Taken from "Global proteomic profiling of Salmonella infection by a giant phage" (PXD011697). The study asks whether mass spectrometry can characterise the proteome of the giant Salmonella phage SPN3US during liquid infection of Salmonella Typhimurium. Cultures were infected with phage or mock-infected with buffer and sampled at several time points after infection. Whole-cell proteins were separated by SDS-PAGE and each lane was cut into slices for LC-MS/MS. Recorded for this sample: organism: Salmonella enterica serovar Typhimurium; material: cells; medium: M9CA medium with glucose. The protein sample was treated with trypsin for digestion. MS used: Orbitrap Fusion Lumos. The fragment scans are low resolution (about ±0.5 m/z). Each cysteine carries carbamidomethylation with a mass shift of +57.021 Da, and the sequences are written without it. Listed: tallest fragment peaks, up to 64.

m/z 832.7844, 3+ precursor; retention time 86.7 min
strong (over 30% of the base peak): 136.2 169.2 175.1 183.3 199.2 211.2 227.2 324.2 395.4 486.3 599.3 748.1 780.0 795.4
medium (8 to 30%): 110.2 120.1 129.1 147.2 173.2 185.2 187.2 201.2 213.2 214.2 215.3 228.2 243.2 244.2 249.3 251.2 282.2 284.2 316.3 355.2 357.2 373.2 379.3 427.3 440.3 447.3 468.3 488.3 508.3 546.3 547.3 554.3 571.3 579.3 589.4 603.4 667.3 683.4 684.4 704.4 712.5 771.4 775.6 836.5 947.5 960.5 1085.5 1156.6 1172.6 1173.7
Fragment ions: 175.1 y1; 199.2 a2; 227.2 b2; 324.2 b3-H2O; 488.3 y4; 599.3 b6; 603.4 y5; 712.5 b7 or b14^2; 780.0 y14^2; 795.4 y22^3; 836.5 y15^2; 947.5 b18^2; 960.5 y8
Proposed peptide: IIDGAELLIPM[+15.9949]AGLINKDDELAR
Confidence in the match: 0.90
Modifications: oxidation on M11 | Calculated mass: 2495.3305 Da | Precursor error: +0.3 ppm | Share of listed intensity explained: 30% | Bond coverage: 9 of 22 | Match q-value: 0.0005 | Precursor neutral mass: 2495.331 Da | Residues the ladder does not order: D3-E6, P10-I15, N16-D18, E20-A22